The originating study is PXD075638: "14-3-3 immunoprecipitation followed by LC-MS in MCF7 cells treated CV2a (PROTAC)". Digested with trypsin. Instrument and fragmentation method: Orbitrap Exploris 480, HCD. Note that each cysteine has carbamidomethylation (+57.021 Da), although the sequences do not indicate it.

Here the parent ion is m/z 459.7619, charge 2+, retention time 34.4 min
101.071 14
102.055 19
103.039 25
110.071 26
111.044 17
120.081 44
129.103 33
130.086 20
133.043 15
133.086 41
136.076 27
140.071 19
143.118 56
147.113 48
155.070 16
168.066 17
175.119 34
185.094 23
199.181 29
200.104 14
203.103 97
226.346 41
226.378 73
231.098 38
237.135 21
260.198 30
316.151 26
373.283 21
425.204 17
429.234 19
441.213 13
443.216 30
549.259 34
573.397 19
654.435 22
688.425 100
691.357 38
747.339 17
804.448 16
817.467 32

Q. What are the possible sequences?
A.
#1 TEDSILLK	99%

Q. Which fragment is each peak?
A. {"102.055": "immonium E", "129.103": "y1-H2O", "130.086": "y1-NH3", "147.113": "y1", "203.103": "a2", "231.098": "b2", "260.198": "y2", "316.151": "int(DSI)", "373.283": "y3", "429.234": "int(DSIL)", "573.397": "y5", "688.425": "y6", "817.467": "y7"}

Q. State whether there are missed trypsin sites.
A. No missed cleavages.

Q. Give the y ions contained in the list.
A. y1, y2, y3, y5, y6 and y7.